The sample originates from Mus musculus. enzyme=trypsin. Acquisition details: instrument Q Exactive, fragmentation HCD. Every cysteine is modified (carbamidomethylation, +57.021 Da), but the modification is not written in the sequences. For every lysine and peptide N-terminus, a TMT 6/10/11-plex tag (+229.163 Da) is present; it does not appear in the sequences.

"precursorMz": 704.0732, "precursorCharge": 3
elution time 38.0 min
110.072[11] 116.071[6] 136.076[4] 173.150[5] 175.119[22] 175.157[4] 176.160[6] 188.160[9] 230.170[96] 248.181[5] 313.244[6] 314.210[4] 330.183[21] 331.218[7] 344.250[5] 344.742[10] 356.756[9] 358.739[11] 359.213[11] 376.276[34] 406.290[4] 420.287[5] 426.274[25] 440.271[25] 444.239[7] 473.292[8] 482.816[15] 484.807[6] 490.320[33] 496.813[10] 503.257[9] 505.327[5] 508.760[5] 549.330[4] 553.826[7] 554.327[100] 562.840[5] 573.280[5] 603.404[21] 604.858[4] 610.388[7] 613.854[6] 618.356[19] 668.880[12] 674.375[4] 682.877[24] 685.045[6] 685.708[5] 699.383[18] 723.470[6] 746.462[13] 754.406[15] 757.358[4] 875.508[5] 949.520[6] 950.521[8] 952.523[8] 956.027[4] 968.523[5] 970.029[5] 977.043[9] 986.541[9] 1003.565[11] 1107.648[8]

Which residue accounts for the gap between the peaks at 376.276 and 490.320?
The gap amounts to 114.044; the matching residue is asparagine (N) at residue mass 114.043.

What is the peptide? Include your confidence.
EKYIDQEE[+14.0157]LNK, fairly high, 90%

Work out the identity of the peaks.
376.28,y1
490.32,y2
603.40,y3
746.46,y4
875.51,y5
1003.57,y6
359.21,b1
358.74,b2(2+)
440.27,b3(2+)
496.81,b4(2+)
1107.65,b5
554.33,b5(2+)
618.36,b6(2+)
682.88,b7(2+)
754.41,b8(2+)
473.29,y2-17
986.54,y6-17
331.22,a1
136.08,imm Y
230.17,cleaved tag

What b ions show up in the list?
b1, b2, b3, b4, b5, b6, b7 and b8.